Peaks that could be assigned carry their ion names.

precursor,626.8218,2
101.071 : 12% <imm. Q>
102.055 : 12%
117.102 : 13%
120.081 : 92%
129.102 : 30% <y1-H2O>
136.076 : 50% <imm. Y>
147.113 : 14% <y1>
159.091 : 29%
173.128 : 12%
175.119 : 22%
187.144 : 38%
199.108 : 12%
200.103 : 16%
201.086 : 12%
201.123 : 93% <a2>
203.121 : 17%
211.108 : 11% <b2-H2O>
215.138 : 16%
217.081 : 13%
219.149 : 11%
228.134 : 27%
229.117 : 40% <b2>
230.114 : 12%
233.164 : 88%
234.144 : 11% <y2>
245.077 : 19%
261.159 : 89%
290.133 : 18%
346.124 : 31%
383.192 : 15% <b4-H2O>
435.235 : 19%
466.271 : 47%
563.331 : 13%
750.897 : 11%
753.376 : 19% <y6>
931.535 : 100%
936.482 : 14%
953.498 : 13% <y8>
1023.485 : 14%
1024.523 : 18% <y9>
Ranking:
  DIATVLDQYSK	confident, 99%
Modified residues: none; Calculated monoisotopic mass: 1251.6347 Da; Mass error: -4.5 ppm; Matched intensity: 28%; Cleavages seen: 5 of 10; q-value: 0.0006; Neutral mass: 1251.629 Da

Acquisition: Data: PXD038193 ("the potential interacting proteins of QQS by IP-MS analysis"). The sample is from Arabidopsis thaliana. Conditions of this sample: material: anthers; time: flower stage 12-15; genotype: QQS overexpression (35S:QQS-Flag); extract: anti-FLAG immunoprecipitation. The protein sample was treated with trypsin for digestion. Fragmentation: HCD; instrument: LTQ.